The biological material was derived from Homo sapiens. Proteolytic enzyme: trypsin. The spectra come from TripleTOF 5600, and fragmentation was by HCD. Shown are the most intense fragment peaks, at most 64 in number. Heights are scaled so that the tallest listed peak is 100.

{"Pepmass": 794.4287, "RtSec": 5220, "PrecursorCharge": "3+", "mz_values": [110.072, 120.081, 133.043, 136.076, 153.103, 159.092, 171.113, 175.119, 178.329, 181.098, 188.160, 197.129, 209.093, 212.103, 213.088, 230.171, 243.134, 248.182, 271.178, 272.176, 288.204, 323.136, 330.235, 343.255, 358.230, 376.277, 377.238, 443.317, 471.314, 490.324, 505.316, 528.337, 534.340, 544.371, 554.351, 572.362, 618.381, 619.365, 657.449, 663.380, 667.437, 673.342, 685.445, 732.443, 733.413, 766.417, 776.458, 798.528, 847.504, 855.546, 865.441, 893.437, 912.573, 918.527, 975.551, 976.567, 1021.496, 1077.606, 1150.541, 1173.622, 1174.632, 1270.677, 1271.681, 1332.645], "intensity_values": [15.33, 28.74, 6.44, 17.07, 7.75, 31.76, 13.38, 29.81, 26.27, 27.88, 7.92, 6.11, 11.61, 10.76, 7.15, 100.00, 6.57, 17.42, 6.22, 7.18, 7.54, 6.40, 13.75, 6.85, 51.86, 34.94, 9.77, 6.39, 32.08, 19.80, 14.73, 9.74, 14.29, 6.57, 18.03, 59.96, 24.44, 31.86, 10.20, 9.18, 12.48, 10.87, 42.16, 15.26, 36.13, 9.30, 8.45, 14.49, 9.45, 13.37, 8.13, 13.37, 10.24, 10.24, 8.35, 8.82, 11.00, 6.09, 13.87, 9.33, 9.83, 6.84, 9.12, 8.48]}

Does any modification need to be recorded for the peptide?
Yes - a TMT 6/10/11-plex tag on the N-terminus, carbamidomethylation on C5 and a TMT 6/10/11-plex tag on K15.

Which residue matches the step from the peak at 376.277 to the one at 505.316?
A difference of 129.039 is observed; it matches glutamate (E), residue mass 129.043.

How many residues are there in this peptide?
It has 15 residues.

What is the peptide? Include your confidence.
[TMT6plex]-FLQDC[Carbamidomethyl]QELSLWINEK[TMT6plex]
Posterior probability: 0.99
Close rivals: none in contention

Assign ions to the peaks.
Imm-F: 120.08
Imm-C(cam): 133.04
Imm-W: 159.09
tag ion: 230.17
y1: 376.28
b1: 377.24
b2: 490.32
y2: 505.32
b3: 618.38
y3: 619.37
y4: 732.44
b4: 733.41
a5: 865.44
b5: 893.44
y5: 918.53
b6: 1021.50
b7: 1150.54
b9-H2O: 1332.65

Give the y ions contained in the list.
y1, y2, y3, y4 and y5.

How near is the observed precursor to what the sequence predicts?
Calculated m/z: 794.4240; error: +5.9 ppm.

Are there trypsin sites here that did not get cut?
No missed sites.

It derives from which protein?
Spectrin beta chain, non-erythrocytic 1 (SPTBN1, Q01082), residues 1280 to 1294.